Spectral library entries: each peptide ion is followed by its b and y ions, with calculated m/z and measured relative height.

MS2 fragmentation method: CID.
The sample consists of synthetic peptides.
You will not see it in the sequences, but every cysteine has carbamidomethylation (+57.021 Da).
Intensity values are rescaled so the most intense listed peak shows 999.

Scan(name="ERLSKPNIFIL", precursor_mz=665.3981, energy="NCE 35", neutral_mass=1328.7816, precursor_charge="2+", data=[(599.851,999,"b10++"),(600.877,629,"y10++"),(543.309,400,"b9++"),(614.362,370,"b5+"),(469.775,190,"b8++"),(486.267,190,"b4+"),(938.542,170,"b8+"),(716.434,130,"y6+"),(825.458,80,"b7+"),(1085.610,80,"b9+"),(286.151,50,"b2+"),(245.186,40,"y2+"),(399.235,40,"b3+"),(619.381,40,"y5+"),(931.561,40,"y8+"),(413.233,30,"b7++"),(844.529,30,"y7+"),(392.254,20,"y3+"),(466.284,20,"y8++"),(505.338,20,"y4+"),(522.826,20,"y9++"),(1044.645,20,"y9+")])

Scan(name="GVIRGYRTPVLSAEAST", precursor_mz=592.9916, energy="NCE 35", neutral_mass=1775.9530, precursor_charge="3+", data=[(829.455,999,"b16++"),(785.939,769,"b15++"),(750.420,390,"b14++"),(685.899,110,"b13++"),(606.864,50,"b11++"),(550.322,40,"b10++"),(650.380,40,"b12++"),(566.304,30,"y11++"),(207.098,20,"y2+"),(242.156,20,"b5++"),(565.246,20,"y6+"),(500.788,10,"b9++"),(678.330,10,"y7+")])

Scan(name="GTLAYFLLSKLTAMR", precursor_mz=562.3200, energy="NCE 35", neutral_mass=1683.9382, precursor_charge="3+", data=[(478.244,999,"y4+"),(591.328,979,"y5+"),(707.400,869,"y12++"),(671.881,839,"y11++"),(763.942,759,"y13++"),(604.358,749,"b11++"),(547.816,669,"b10++"),(377.197,370,"y3+"),(654.882,350,"b12++"),(506.261,310,"b5+"),(590.350,250,"y10++"),(755.921,170,"b14++"),(343.198,160,"b4+"),(653.329,150,"b6+"),(879.497,130,"b8+"),(766.413,110,"b7+"),(460.273,100,"y8++"),(1094.625,100,"b10+"),(306.159,80,"y2+"),(403.731,80,"y7++"),(516.815,70,"y9++"),(690.400,70,"b13++"),(272.160,60,"b3+"),(360.215,60,"y6++"),(966.529,50,"b9+"),(239.626,30,"y4++"),(296.168,30,"y5++"),(175.119,20,"y1+"),(189.102,20,"y3++"),(719.423,20,"y6+"),(814.466,20,"y14++"),(1207.708,20,"b11+")])

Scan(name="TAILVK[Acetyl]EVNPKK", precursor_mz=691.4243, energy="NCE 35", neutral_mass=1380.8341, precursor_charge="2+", data=[(884.520,999,"y7+"),(983.588,729,"y8+"),(605.382,549,"y10++"),(548.840,460,"y9++"),(1096.672,460,"y9+"),(486.303,390,"y4+"),(714.414,380,"y6+"),(372.261,340,"y3+"),(896.545,280,"b8+"),(585.372,250,"y5+"),(1010.588,210,"b9+"),(286.176,190,"b3+"),(399.260,160,"b4+"),(668.434,160,"b6+"),(797.477,160,"b7+"),(498.329,140,"b5+"),(1235.736,110,"b11+"),(492.298,70,"y8++"),(1209.757,60,"y10+"),(275.208,50,"y2+"),(640.900,50,"y11++"),(442.764,40,"y7++"),(554.324,40,"b10++"),(357.711,20,"y6++"),(1107.641,20,"b10+"),(334.721,10,"b6++")])

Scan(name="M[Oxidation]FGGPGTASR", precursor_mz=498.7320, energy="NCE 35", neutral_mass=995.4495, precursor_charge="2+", data=[(702.353,999,"y8+"),(588.310,430,"y6+"),(295.111,420,"b2+"),(645.331,350,"y7+"),(352.133,190,"b3+"),(409.154,190,"b4+"),(333.188,170,"y3+"),(434.236,110,"y4+"),(262.151,100,"y2+"),(175.119,80,"y1+"),(849.421,80,"y9+"),(491.257,60,"y5+"),(664.276,60,"b7+"),(735.313,40,"b8+"),(425.214,30,"y9++"),(822.345,30,"b9+"),(323.169,20,"y7++"),(506.207,20,"b5+"),(563.228,20,"b6+")])

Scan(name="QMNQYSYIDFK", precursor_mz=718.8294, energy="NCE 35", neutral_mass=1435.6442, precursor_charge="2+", data=[(772.388,999,"y6+"),(935.451,699,"y7+"),(409.208,599,"y3+"),(294.181,569,"y2+"),(685.356,420,"y5+"),(522.292,370,"y4+"),(1177.552,300,"y9+"),(374.149,170,"b3+"),(589.280,150,"y9++"),(468.229,130,"y7++"),(1063.510,130,"y8+"),(502.208,100,"b4+"),(1143.478,100,"b9+"),(654.800,80,"y10++"),(665.271,80,"b5+"),(1028.451,60,"b8+"),(260.106,50,"b2+"),(752.303,40,"b6+"),(915.367,40,"b7+"),(1290.546,40,"b10+"),(532.258,30,"y8++"),(1308.593,20,"y10+"),(343.181,10,"y5++")])

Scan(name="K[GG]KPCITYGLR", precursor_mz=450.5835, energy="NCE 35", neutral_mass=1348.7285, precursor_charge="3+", data=[(508.288,999,"y4+"),(609.336,999,"y5+"),(345.224,659,"y3+"),(371.240,599,"b2+"),(421.731,509,"b6++"),(305.171,260,"y5++"),(503.263,260,"b7++"),(490.255,180,"y8++"),(554.303,150,"y9++"),(441.729,140,"y7++"),(741.408,110,"b5+"),(628.324,100,"b4+"),(254.648,90,"y4++"),(314.665,90,"b4++"),(361.713,90,"y6++"),(722.420,70,"y6+"),(288.203,60,"y2+"),(979.503,60,"y8+"),(175.119,50,"y1+"),(468.293,30,"b3+"),(531.774,30,"b8++"),(588.316,30,"b9++"),(842.455,30,"b6+"),(234.650,10,"b3++")])